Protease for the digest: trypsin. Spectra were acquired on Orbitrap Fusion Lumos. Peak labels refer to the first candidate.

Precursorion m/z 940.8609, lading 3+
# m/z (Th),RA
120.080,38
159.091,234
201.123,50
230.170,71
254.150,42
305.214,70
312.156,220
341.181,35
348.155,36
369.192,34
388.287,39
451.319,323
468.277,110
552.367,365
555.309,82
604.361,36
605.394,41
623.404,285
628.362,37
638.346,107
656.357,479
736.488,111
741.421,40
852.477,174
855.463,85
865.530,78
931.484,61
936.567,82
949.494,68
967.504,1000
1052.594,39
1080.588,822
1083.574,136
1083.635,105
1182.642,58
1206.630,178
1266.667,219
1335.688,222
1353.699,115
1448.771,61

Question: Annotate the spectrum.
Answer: 451.319 y1, 552.367 y2, 623.404 y3, 736.488 y4, 865.530 y5, 936.567 y6, 1083.635 y7, 468.277 b1, 555.309 b2, 656.357 b3, 852.477 b5, 967.504 b6, 1080.588 b7, 1266.667 b8, 1353.699 b9, 605.394 y3-H2O, 638.346 b3-H2O, 949.494 b6-H2O, 1335.688 b9-H2O, 1448.771 b10-H2O, 628.362 a3, 1052.594 a7, 201.123 internal-SI, 312.156 internal-PVD, 348.155 internal-FAE, 120.080 immonium F, 159.091 immonium W, 305.214 cleaved tag

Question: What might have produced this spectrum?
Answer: (tmtpro)-YSTPVDIWSIGTIFAELATK(tmtpro) (very strong, 99%)
Probably co-isolated: (tmtpro)-LGEHNIDVLEGNEQFINAAK(tmtpro) (3+), giving 604.361 b3, 741.421 b4, 855.463 b5, 1083.574 b7, 1182.642 b8